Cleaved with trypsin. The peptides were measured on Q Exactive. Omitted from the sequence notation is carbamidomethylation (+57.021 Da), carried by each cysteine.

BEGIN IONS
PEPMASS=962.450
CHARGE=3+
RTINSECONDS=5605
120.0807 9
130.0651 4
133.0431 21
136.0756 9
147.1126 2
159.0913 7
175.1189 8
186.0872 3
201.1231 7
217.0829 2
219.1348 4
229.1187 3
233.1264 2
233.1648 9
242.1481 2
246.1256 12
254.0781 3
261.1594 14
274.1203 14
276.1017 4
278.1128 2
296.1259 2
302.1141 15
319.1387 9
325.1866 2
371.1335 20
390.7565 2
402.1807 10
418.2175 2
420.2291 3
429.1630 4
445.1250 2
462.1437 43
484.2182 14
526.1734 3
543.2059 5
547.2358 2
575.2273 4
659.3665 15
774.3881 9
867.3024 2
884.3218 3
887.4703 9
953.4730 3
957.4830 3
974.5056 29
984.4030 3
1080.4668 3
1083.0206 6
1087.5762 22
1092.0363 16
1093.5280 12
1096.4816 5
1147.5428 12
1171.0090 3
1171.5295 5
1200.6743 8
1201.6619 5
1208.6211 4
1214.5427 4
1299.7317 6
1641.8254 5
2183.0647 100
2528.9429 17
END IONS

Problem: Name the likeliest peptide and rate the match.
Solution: DWCLQPSEDNPDEVILSLDTFHVR, probability 0.99

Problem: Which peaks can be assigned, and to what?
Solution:
- 175.1189: y1
- 659.3665: y5
- 774.3881: y6
- 887.4703: y7
- 974.5056: y8
- 1087.5762: y9
- 1200.6743: y10
- 1299.7317: y11
- 2183.0647: y19
- 1092.0363: y19²⁺
- 302.1141: b2
- 462.1437: b3
- 575.2273: b4
- 957.4830: y8-NH3
- 1083.0206: y19-H2O²⁺
- 1147.5428: y20-NH3²⁺
- 274.1203: a2
- 547.2358: a4
- 201.1231: internal LS
- 217.0829: internal SE
- 229.1187: internal EV
- 242.1481: internal LQ
- 402.1807: internal CLQ
- 429.1630: internal PSED
- 543.2059: internal PSEDN
- 120.0807: immonium F
- 133.0431: immonium C(cam)
- 159.0913: immonium W